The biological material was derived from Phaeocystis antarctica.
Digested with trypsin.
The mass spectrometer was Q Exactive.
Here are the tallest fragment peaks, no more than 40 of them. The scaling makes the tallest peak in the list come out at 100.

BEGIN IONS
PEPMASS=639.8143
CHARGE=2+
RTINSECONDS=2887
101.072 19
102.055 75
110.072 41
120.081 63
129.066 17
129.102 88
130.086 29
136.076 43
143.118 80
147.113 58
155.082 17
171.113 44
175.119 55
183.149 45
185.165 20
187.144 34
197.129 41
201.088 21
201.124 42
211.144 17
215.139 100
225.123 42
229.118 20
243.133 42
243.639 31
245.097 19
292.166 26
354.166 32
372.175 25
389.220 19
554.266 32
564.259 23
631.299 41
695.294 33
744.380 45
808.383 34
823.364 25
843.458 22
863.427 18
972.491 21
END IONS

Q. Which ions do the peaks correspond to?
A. y1 175.119; y4 564.259; y5 695.294; y6 808.383; b2 243.133; b3 372.175; y6-CH4SO 744.380; y8-CH4SO 972.491; b2-H2O 225.123; b3-H2O 354.166; a1 102.055; a2 215.139; p-NH3++ 631.299; immonium Q 101.072

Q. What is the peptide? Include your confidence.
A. ELEVLMM[+15.9949]QNR [very likely]

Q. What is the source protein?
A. Ribosomal protein L32 (PANT1444_LOCUS13770, A0A7S0EVQ0), residues 82 to 91.

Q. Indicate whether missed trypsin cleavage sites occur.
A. Missed cleavages: none.

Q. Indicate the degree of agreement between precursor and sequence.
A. Compared with the calculated m/z (639.8127), the error amounts to +2.5 ppm.

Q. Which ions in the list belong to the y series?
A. y1, y4, y5 and y6.